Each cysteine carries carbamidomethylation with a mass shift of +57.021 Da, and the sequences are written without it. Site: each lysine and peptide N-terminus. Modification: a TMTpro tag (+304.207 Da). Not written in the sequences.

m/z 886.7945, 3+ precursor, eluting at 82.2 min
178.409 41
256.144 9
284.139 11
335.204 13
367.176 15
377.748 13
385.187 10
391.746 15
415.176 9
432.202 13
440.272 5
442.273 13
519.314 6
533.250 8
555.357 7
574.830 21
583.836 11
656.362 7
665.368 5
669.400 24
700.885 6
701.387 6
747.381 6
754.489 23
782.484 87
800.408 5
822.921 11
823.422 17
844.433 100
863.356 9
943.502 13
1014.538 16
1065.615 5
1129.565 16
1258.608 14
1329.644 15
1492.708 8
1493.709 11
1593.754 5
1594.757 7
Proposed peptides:
- HLGGIPWTYAEDAVPTLTPCR (99%)
Molecular formula: C114[13C]7H185N29[15N]2O34S; Error: +0.8 ppm; Cleavages seen: 16 of 20; Species: Homo sapiens; Order not shown by the fragments: T16-L17, P19-R21
Peaks accounted for: 256.14 internal PW-CO, 284.14 internal PW, 335.20 b4++, 367.18 internal PWT-H2O, 385.19 internal PWT, 391.75 b5++, 415.18 y3-NH3+, 432.20 y3+, 440.27 b6++, 442.27 b1+, 533.25 y4+, 555.36 b2+, 574.83 b8-H2O++, 583.84 b8++, 656.36 b9-H2O++, 665.37 b9++, 669.40 b4+, 700.89 b10++, 701.39 b10++ 13C, 747.38 y6+, 754.49 a5+, 782.48 b5+, 822.92 b12++, 823.42 b12++ 13C, 844.43 y7+, 943.50 y8+, 1014.54 y9+, 1065.62 b7+, 1129.57 y10+, 1258.61 y11+, 1329.64 y12+, 1492.71 y13+, 1493.71 y13+ 13C, 1593.75 y14+, 1594.76 y14+ 13C

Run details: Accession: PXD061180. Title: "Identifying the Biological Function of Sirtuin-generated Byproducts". The sample was obtained from Homo sapiens. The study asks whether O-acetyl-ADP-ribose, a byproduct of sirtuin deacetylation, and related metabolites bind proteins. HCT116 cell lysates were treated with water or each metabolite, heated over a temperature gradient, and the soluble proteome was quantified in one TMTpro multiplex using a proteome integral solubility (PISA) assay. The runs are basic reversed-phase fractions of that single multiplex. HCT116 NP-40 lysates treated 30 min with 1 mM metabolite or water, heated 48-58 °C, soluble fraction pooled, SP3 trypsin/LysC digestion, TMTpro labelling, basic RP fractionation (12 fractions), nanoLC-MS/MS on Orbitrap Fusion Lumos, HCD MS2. The sample: strain: HCT116; material: cell lysate; extract: soluble fraction after 48-58 °C heat gradient; multiplexed treatments: water control, O-acetyl-ADP-ribose, ADP-ribose, nicotinamide, NAD, AMP (1 mM each). Digestion enzyme: trypsin. Instrument: Orbitrap Fusion Lumos, HCD.